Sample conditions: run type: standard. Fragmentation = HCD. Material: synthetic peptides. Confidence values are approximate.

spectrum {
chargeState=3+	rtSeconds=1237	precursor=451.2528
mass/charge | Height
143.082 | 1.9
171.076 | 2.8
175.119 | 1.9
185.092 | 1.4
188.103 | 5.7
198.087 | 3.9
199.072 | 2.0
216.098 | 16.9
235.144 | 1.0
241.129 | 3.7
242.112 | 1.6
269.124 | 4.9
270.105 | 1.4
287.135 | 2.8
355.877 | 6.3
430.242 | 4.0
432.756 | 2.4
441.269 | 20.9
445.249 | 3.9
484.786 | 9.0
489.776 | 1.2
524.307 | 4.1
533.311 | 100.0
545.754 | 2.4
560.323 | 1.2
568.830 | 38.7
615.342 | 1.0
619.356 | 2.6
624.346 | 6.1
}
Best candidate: NTAPSPGPSVIRR
Reliability: 0.99
Elemental formula: C57H98N20O18; Calculated monoisotopic mass: 1350.7368 Da; Precursor error: -0.2 ppm; Neutral mass: 1350.737 Da
Fragment assignments: 533.311 = y10++ | 568.830 = y11++ | 441.269 = y8++ | 216.098 = b2 | 484.786 = y9++ | 355.877 = y10+++ | 188.103 = a2 | 269.124 = b3-H2O | 524.307 = y10-H2O++ | 198.087 = b2-H2O | 445.249 = prec-H2O+++ | 287.135 = b3 | 619.356 = y12++ | 432.756 = y8-NH3++ | 199.072 = b2-NH3 | 175.119 = y1 | 242.112 = int SPG | 185.092 = int PS | 560.323 = y11-NH3++